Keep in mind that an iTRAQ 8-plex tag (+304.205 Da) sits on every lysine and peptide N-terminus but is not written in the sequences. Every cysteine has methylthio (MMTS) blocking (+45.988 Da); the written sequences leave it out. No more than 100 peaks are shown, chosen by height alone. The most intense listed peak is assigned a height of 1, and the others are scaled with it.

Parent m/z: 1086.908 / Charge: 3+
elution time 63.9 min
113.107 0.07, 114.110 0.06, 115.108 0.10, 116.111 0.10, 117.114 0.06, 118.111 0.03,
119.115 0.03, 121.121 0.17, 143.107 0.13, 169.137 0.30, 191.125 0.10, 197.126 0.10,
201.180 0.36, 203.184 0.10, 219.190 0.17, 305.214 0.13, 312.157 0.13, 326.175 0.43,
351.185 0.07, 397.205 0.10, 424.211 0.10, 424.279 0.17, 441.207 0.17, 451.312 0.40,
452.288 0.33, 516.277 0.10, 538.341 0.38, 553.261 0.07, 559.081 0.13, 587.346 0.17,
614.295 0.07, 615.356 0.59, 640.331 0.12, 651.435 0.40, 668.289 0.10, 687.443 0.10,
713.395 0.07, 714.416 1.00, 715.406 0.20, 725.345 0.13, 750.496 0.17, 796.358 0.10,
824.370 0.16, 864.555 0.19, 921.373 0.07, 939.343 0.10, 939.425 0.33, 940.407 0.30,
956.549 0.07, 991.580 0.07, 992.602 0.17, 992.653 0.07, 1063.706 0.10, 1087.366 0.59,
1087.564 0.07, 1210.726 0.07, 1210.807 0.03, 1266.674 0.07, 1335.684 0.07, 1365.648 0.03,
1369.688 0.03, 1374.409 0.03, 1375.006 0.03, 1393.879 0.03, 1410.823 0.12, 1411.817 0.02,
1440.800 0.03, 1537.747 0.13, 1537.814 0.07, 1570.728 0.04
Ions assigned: 451.312 = y1 | 538.341 = y2 | 651.435 = y3 | 750.496 = y4 | 864.555 = y5 | 992.602 = y6 | 1210.726 = y8 | 1410.823 = y10 | 452.288 = b1 | 615.356 = b2 | 714.416 = b3 | 1266.674 = b8 | 1537.814 = b11 | 991.580 = b6-H2O | 424.279 = a1 | 587.346 = a2 | 312.157 = int VDP | 326.175 = int PVE | 553.261 = int PPTQE | 668.289 = int PPTQED | 305.214 = intact tag | 113.107 = tag reporter | 114.110 = tag reporter | 115.108 = tag reporter | 116.111 = tag reporter | 117.114 = tag reporter | 118.111 = tag reporter | 119.115 = tag reporter | 121.121 = tag reporter | 1411.817 = y10 M+1
Shortlist:
  FYVPPTQEDGVDPVEAFAQNVLSK (99%)
Chemical formula: C135[13C]14H228N34[15N]2O45; Monoisotopic mass: 3257.7070 Da; Backbone bonds with an ion: 13 of 23; Protein: FACT complex subunit SSRP1 (SSRP1, Q08945); Location: 165-188; Organism: Homo sapiens; Stretches of unproven order: P4-E8, D9-V11, D12-V14, E15-A16, F17-A18

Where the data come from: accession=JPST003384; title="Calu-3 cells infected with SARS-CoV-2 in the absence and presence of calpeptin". Sample organism: Homo sapiens. Sample conditions: strain: Calu-3; material: cells. The proteins had been digested by trypsin. The mass spectrometer used for acquisition was TripleTOF 5600.